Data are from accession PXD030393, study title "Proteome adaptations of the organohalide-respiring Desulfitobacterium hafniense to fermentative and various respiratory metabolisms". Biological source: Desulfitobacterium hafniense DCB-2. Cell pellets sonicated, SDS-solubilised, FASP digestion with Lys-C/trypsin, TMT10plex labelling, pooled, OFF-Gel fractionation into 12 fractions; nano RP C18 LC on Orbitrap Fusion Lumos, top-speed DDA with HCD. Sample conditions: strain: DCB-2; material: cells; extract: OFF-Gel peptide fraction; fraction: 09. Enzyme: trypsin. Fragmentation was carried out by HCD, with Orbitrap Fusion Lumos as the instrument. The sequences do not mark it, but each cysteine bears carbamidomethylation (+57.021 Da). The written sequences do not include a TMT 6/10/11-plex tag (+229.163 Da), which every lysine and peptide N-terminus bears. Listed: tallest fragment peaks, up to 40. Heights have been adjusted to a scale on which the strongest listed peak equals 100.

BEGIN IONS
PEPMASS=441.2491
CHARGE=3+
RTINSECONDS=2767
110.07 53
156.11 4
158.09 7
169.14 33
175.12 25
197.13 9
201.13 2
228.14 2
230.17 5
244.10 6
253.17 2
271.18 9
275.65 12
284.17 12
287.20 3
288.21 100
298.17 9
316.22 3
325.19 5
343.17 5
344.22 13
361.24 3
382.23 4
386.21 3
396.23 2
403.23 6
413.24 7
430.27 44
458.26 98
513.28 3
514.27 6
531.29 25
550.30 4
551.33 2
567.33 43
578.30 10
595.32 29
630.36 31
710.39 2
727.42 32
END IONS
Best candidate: GGNHPVQDLR
Estimated confidence: very strong, 99%
Other possibilities: -
Molecular formula: C53[13C]4H93N18[15N]O17; Mass error: +11.6 ppm; Share of listed intensity explained: 92%; Bond coverage: 9 of 9; Protein: Carbamoyl phosphate synthase small chain (carA, B8FT11); Position in protein: 278-287; Organism: Desulfitobacterium hafniense; Precursor neutral mass: 1320.725 Da; Stretches of unproven order: none
Matched peaks:
| m/z | ion |
|---|---|
| 288.21 | y2 |
| 458.26 | b3 |
| 110.07 | imm. H |
| 430.27 | a3 |
| 567.33 | a4 |
| 169.14 | int PV-CO |
| 727.42 | y6 |
| 630.36 | y5 |
| 595.32 | b4 |
| 531.29 | y4 |
| 175.12 | y1 |
| 344.22 | b2 |
| 578.30 | b4-NH3 |
| 298.17 | b4^2 |
| 271.18 | y2-NH3 |
| 197.13 | int PV |
| 158.09 | y1-NH3 |
| 514.27 | y4-NH3 |
| 403.23 | y3 |
| 244.10 | int QD |
| 325.19 | int PVQ |
| 343.17 | int VQD |
| 230.17 | intact tag |
| 316.22 | a2 |
| 513.28 | y4-H2O |
| 287.20 | b1 |
| 386.21 | y3-NH3 |
| 228.14 | int VQ |
| 710.39 | y6-NH3 |
| 396.23 | b6^2 |